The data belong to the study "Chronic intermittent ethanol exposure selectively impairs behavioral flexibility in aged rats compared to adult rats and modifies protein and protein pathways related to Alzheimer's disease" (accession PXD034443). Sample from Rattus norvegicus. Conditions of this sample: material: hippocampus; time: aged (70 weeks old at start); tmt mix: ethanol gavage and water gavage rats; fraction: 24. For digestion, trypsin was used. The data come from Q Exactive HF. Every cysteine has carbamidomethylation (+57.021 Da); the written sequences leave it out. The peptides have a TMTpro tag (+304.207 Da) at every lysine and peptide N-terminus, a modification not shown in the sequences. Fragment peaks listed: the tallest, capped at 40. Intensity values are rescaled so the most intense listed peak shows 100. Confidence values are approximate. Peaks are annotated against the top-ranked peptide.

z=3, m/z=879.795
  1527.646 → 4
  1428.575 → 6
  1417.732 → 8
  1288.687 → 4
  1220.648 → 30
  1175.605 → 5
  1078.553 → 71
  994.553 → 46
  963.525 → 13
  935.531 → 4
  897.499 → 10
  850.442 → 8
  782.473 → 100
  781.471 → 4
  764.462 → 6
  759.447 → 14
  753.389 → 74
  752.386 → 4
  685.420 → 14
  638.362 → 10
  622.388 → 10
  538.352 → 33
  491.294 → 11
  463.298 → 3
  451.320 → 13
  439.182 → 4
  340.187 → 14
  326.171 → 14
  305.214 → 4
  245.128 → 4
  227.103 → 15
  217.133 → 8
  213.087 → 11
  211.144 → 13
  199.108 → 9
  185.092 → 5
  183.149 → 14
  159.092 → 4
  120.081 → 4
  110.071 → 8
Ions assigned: 451.320 y1; 538.352 y2; 685.420 y3; 782.473 y4; 897.499 y5; 994.553 y6; 1220.648 y8; 491.294 b1; 638.362 b2; 753.389 b3; 850.442 b4; 963.525 b5; 1078.553 b6; 1175.605 b7; 1288.687 b8; 1417.732 b9; 764.462 y4-H2O; 463.298 a1; 935.531 a5; 183.149 int PL-CO; 185.092 int DP-CO; 199.108 int EP-CO; 211.144 int PL; 213.087 int DP; 217.133 int PF-CO; 227.103 int EP; 245.128 int PF; 326.171 int DPL; 340.187 int PLE; 439.182 int PEPD; 120.081 immonium F; 159.092 immonium W; 305.214 cleaved tag
Leading candidate: WFDPLDPLEPEPDPFSK
Reliability: confident, 99%
Mods: only the fixed ones; Monoisotopic mass: 2636.3660 Da; Cleavages seen: 15 of 16; Order taken from the database: P10-E11